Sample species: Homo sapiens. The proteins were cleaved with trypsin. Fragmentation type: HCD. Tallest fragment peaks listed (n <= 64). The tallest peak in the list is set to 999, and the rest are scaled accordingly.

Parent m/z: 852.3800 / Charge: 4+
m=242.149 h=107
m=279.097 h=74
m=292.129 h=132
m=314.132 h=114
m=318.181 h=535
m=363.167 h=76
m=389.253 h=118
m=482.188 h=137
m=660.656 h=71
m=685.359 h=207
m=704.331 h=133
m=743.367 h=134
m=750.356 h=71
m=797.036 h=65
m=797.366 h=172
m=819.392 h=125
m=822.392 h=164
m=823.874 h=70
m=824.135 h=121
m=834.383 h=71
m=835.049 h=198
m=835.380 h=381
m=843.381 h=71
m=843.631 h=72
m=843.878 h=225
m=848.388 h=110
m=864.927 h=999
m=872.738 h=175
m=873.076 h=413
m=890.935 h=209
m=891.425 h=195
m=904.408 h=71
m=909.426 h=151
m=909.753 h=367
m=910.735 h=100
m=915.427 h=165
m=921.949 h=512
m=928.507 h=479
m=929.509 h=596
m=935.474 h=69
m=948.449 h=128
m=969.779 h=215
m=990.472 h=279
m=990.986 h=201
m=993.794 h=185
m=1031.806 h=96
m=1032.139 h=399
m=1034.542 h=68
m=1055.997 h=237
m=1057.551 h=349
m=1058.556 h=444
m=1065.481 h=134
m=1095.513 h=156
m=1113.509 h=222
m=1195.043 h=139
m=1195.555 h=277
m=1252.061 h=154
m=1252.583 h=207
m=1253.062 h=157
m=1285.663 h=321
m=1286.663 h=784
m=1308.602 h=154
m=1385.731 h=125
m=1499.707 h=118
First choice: N[Deamidated]PTDAYQLNYDMHNPFDIC[Carbamidomethyl]AASYRPIYR (confidence 65%); else NPTDAYQ[Deamidated]LNYDMHNPFDIC[Carbamidomethyl]AASYRPIYR (confidence 20%)
The doubt is over which residue is modified.
Protein match: Coatomer subunit alpha (COPA, P53621); Neutral mass: 3405.491 Da
What each peak is (first sequence): b3 314.13, internal AYQ 363.17, b5-H2O 482.19, y16+++ 660.66, y11++ 685.36, y17+++ 704.33, y19+++ 797.04, y19+++ iso1 797.37, y20+++ 835.05, y20+++ iso1 835.38, y14++ 864.93, y21+++ 872.74, y21+++ iso1 873.08, b8 904.41, y22+++ 915.43, y15++ 921.95, y23+++ 969.78, y16++ 990.47, y25+++ 1031.81, y17++ 1056.00, y26+++ 1065.48, y18++ 1113.51, y19++ 1195.04, y19++ iso1 1195.56, y20++ 1252.06, y21++ 1308.60